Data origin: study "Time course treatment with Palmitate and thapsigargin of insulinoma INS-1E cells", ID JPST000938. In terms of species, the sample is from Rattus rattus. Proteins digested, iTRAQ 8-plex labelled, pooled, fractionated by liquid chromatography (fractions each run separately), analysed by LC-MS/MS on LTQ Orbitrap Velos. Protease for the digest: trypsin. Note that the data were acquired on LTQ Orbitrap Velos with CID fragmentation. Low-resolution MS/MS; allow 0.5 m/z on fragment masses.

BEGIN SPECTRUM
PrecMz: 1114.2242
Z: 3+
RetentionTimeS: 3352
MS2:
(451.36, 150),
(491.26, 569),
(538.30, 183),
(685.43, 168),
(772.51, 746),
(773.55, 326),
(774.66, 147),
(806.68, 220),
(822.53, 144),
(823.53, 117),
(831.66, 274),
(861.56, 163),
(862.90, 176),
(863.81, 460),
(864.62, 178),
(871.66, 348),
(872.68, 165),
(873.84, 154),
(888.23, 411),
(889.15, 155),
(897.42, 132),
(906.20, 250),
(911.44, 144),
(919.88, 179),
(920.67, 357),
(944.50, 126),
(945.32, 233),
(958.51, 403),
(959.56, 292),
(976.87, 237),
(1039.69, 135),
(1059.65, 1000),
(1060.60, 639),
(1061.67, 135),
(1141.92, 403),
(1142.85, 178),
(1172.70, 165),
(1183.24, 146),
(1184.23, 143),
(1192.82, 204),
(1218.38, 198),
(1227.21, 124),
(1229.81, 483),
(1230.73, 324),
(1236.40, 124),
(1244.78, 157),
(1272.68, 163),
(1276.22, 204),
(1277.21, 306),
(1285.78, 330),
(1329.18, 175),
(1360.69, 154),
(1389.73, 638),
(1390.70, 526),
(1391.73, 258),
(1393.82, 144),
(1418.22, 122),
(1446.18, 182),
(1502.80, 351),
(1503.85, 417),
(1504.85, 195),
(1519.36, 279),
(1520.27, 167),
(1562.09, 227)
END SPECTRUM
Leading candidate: (itraq8)-ADQELM(ox)TYSHDNIIC(cam)GITSVSFSK(itraq8), 99%
Monoisotopic mass: 3339.6577 Da; Error: -2.1 ppm; Cleavages seen: 16 of 23; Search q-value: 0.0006; From protein: Guanine nucleotide-binding protein G(I)/G(S)/G(T) subunit beta-1 (Gnb1, P54311); Position in protein: 257-280; Observed mass: 3339.651 Da; Residues whose order the peaks leave open: A1-D2, Q3-L5, M6-Y8, S9-D11
Peak identities: {"y1": 451.36, "b2": 491.26, "y2": 538.30, "y3": 685.43, "y4": 772.51, "y4 13C": 773.55, "b11++": 806.68, "b5": 861.56, "b12++": 863.81, "y5": 871.66, "y5 13C": 872.68, "b13++": 919.88, "y6": 958.51, "y6 13C": 959.56, "b14++": 976.87, "y7": 1059.65, "y7 13C": 1060.60, "b17++": 1141.92, "y8": 1172.70, "b18-H2O++": 1183.24, "y9": 1229.81, "y9 13C": 1230.73, "b8": 1272.68, "b20-H2O++": 1276.22, "y10": 1389.73, "y10 13C": 1390.70, "b23++": 1446.18, "y11": 1502.80}